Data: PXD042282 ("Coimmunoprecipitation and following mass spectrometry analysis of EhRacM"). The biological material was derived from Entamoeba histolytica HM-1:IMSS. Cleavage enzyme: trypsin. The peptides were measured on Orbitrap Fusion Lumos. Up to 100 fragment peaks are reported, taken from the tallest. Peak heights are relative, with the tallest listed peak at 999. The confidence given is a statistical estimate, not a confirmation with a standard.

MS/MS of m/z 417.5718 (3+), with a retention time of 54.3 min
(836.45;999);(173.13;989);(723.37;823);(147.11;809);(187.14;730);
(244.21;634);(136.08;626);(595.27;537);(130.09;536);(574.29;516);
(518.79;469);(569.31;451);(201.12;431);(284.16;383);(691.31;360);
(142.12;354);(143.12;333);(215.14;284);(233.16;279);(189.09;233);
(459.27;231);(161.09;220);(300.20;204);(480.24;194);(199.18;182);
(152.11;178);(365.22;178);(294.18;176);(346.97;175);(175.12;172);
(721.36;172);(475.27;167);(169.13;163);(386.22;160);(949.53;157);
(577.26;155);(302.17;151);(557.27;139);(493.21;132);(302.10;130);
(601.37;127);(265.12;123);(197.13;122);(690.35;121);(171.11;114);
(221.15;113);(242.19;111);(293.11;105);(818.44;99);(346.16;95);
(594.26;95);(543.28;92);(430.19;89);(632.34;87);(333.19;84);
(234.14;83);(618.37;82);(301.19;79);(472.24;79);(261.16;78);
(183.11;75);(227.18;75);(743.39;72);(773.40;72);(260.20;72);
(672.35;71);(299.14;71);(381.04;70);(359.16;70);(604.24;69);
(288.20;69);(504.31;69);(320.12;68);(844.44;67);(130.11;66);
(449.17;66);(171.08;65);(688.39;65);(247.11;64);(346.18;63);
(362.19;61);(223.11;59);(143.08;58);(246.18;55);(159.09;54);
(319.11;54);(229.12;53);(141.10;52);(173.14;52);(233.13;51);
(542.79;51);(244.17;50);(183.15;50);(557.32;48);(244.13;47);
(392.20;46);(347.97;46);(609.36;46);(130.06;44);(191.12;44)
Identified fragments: y1-NH3 (130.09), y1 (147.11), internal-TS-CO (161.09), internal-TS-H2O (171.08), internal-SI-CO (173.13), y3²⁺ (183.11), a2 (187.14), internal-TS (189.09), b2-H2O (197.13), internal-IL-CO (199.18), internal-SI (201.12), b2 (215.14), internal-IL (227.18), internal-LK (242.19), internal-KD (244.13), b3-H2O (284.16), y2 (294.18), internal-DDA (302.10), b3 (302.17), internal-KDD (359.16), y6²⁺ (362.19), y3 (365.22), internal-KDDA (430.19), internal-DDAF (449.17), internal-LKDD (472.24), y8²⁺ (475.27), y4 (480.24), y9²⁺ (518.79), y10²⁺ (569.31), y5-H2O (577.26), y5 (595.27), y6 (723.37), y7-H2O (818.44), y7 (836.45), y8 (949.53)
Best candidate: LTSILKDDAFK
ID confidence: 99%
PTMs: none
Elemental formula: C57H95N13O18
Monoisotopic mass: 1249.6918 Da
Observed mass: 1249.694 Da